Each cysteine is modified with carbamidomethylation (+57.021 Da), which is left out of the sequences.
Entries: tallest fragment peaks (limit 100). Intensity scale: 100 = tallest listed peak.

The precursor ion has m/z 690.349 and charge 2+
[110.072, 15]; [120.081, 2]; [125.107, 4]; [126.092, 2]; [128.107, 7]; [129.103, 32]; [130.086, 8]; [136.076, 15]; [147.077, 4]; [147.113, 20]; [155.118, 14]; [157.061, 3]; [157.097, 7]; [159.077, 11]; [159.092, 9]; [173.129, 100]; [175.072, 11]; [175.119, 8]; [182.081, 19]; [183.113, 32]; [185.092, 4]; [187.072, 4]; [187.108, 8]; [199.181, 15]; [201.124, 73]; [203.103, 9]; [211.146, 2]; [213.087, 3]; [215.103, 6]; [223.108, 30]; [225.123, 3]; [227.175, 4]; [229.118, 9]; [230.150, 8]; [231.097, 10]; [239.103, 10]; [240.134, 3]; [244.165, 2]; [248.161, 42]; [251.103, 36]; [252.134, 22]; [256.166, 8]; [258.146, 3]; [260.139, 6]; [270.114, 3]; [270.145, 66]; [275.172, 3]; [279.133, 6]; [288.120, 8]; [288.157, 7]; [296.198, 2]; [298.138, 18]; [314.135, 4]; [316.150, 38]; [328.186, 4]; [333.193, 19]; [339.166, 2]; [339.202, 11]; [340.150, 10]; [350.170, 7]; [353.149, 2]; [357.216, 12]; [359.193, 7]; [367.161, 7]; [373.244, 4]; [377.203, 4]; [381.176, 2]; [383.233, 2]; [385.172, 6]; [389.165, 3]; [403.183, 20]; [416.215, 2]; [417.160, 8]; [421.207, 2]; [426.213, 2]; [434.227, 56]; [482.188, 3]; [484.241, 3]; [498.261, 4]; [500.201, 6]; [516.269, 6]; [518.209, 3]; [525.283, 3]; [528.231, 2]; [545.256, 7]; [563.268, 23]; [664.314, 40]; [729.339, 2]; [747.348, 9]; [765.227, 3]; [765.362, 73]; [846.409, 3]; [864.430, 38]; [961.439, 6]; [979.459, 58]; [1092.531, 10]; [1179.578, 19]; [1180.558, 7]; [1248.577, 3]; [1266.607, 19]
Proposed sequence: ISSLDVTTEGETK (0.99)
PTMs: none
Formula: C57H98N14O25
Cleavages seen: 12 of 12
From protein: RNA-binding protein Vip1 (NCU05488, Q7S6V1)
Residues: 28-40
Organism: Neurospora crassa
Peak identities: {"129.103": "y1-H2O", "130.086": "y1-NH3", "147.077": "internal-SS-CO", "147.113": "y1", "157.061": "internal-SS-H2O", "159.077": "internal-EG-CO", "173.129": "a2", "175.072": "internal-SS", "183.113": "b2-H2O", "185.092": "internal-TT-H2O", "187.072": "internal-EG", "187.108": "internal-DV-CO", "201.124": "b2", "203.103": "internal-TT", "213.087": "internal-TE-H2O", "215.103": "internal-DV", "229.118": "internal-LD", "230.150": "y2-H2O", "231.097": "internal-TE", "248.161": "y2", "270.145": "b3-H2O", "288.120": "internal-TEG", "288.157": "b3", "298.138": "internal-SLD-H2O", "316.150": "internal-SLD", "328.186": "internal-LDV", "359.193": "y3-H2O", "377.203": "y3", "383.233": "b4-H2O", "389.165": "internal-TTEG", "403.183": "internal-SSLD", "416.215": "y4-H2O", "417.160": "internal-TEGE", "434.227": "y4", "498.261": "b5-H2O", "516.269": "b5", "545.256": "y5-H2O", "563.268": "y5", "664.314": "y6", "747.348": "y7-H2O", "765.362": "y7", "864.430": "y8", "961.439": "y9-H2O", "979.459": "y9", "1092.531": "y10", "1179.578": "y11", "1266.607": "y12"}

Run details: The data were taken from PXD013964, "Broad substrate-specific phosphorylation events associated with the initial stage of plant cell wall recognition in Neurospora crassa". Sample species: Neurospora crassa. Conditions of this sample: strain: FGSC 2489; genotype: wild type; medium: Vogel's salts, pre-grown on 2% sucrose; treatment: D-galacturonic acid + L-rhamnose; dose: 1 mM each; time: 2 minute. For digestion, trypsin was used. Analysis was carried out on Q Exactive.